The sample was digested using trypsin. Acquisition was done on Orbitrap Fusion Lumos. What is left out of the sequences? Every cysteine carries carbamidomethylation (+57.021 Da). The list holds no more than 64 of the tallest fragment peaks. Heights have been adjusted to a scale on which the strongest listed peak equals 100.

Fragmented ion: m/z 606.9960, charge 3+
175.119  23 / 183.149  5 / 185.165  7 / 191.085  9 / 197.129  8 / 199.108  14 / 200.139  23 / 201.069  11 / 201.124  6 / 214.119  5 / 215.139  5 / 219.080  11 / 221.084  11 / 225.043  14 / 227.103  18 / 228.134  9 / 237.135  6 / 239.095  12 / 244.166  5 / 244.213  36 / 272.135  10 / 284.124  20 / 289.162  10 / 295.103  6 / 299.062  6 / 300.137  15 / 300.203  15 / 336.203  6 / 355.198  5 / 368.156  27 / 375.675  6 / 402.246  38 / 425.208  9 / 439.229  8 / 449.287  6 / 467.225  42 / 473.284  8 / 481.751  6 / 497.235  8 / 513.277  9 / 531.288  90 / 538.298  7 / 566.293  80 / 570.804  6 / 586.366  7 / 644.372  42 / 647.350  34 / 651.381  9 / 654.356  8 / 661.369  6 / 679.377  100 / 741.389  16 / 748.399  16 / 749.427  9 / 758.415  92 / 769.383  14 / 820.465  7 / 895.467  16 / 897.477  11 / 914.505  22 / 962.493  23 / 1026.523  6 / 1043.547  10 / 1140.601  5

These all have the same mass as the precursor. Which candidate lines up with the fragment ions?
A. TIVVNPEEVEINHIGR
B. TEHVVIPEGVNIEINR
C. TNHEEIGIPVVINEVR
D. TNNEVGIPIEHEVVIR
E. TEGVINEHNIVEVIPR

Choice B, TEHVVIPEGVNIEINR. The b and y ion matches total 2 for A, 16 for B, 1 for C, 1 for D and 1 for E.

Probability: 99%
Ions assigned:
y1: 175.119
int PE-CO: 199.108
int NI-CO: 200.139
int VN: 214.119
int PE: 227.103
int NI: 228.134
int HV: 237.135
y2-NH3: 272.135
int PEG: 284.124
y2: 289.162
int HVV: 336.203
b3: 368.156
y3: 402.246
a4: 439.229
int HVVI: 449.287
b4: 467.225
b9^2: 481.751
int PEGVN: 497.235
y4-H2O: 513.277
y4: 531.288
a5: 538.298
b5: 566.293
y10^2: 570.804
y5: 644.372
a6: 651.381
b6-H2O: 661.369
b6: 679.377
y6-NH3: 741.389
y6: 758.415
y8-NH3: 897.477
y8: 914.505
b9: 962.493
y9-NH3: 1026.523
y9: 1043.547
y10: 1140.601